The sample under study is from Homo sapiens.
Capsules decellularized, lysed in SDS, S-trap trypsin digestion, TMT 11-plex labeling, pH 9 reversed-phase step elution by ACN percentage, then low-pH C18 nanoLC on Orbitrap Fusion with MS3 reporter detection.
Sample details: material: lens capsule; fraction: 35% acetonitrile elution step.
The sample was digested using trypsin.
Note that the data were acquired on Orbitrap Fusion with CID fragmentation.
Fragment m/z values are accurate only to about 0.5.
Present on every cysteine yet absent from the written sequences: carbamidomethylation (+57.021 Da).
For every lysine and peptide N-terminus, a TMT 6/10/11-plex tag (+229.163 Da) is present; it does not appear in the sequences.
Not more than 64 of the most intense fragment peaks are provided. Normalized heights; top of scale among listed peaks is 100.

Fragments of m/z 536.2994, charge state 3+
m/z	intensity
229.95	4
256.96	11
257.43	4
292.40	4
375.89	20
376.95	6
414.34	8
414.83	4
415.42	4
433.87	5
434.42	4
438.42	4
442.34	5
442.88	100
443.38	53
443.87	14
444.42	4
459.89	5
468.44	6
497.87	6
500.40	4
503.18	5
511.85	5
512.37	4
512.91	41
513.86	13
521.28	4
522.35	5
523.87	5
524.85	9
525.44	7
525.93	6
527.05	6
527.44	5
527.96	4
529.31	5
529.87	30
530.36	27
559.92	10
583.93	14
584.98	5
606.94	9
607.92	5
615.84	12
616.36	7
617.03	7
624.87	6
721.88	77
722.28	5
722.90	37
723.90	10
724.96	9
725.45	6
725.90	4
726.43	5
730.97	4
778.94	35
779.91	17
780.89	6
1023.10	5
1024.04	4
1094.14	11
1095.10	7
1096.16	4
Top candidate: MVFN[Deamidated]GPFAHK [probable]
Monoisotopic mass: 1605.8743 Da | Precursor error: +1.3 ppm | Intensity explained: 58% | Backbone bonds with an ion: 8 of 9 | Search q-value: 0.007 | Protein match: Semaphorin-3F (SEMA3F, Q13275) | Location: 381-390 | Measured neutral mass: 1605.876 Da | Residues the ladder does not order: M1-V2
Identified fragments: 375.89 = y1 | 512.91 = y2 | 256.96 = y2²⁺ | 583.93 = y3 | 730.97 = y4 | 414.34 = y5²⁺ | 442.88 = y6²⁺ | 500.40 = y7²⁺ | 459.89 = b2 | 606.94 = b3 | 721.88 = b4 | 778.94 = b5 | 438.42 = b6²⁺ | 1023.10 = b7 | 511.85 = b7²⁺ | 1094.14 = b8 | 615.84 = b9²⁺ | 529.87 = p-H2O³⁺ | 376.95 = y1 13C | 513.86 = y2 13C | 584.98 = y3 13C | 607.92 = b3 13C | 779.91 = b5 13C | 1095.10 = b8 13C